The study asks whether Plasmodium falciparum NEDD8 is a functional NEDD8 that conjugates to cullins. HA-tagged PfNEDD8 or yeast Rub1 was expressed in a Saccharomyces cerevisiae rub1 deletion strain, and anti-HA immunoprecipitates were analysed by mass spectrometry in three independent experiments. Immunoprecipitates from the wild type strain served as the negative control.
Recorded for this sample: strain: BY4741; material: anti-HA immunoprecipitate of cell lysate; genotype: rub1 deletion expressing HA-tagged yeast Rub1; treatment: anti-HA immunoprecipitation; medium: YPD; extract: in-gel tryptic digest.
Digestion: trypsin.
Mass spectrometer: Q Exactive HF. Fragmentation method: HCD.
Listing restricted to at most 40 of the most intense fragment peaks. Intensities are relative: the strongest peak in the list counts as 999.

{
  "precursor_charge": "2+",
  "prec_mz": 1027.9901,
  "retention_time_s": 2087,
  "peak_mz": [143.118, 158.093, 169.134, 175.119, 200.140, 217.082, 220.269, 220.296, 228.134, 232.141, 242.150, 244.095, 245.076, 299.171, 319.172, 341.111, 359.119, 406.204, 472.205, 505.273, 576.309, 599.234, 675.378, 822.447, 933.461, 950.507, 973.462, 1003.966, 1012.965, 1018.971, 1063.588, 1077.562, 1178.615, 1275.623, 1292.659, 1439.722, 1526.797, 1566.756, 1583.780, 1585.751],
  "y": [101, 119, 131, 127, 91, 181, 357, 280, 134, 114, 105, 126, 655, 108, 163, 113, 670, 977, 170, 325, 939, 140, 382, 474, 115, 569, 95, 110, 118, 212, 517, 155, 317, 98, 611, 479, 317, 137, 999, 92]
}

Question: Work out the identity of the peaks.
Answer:
| m/z | ion |
|---|---|
| 175.119 | y1 +R |
| 232.141 | y2 +G |
| 319.172 | y3 +S |
| 406.204 | y4 +S |
| 505.273 | y5 +V |
| 576.309 | y6 +A |
| 675.378 | y7 +V |
| 822.447 | y8 +F |
| 950.507 | y9 +Q |
| 1063.588 | y10 +I |
| 1178.615 | y11 +D |
| 1292.659 | y12 +N |
| 1439.722 | y13 +F |
| 1583.780 | y15 +GS |
| 245.076 | b2 +DE |
| 359.119 | b3 +N |
| 472.205 | b4 +L |
| 158.093 | y1-NH3 |
| 1275.623 | y12-NH3 |
| 1566.756 | y15-NH3 |
| 341.111 | b3-H2O |
| 599.234 | b6-NH3 |
| 217.082 | a2 |
| 200.140 | internal NL-CO |
| 228.134 | internal NL |
| 242.150 | internal IQ |

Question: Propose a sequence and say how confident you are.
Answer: DENLGSFNDIQFVAVSSGR (firm)

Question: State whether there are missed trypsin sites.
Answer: None were missed.

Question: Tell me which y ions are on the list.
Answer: y1, y2, y3, y4, y5, y6, y7, y8, y9, y10, y11, y12, y13 and y15.

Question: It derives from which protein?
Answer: SCF-associated factor 1 (SAF1, P38352), residues 355 to 373.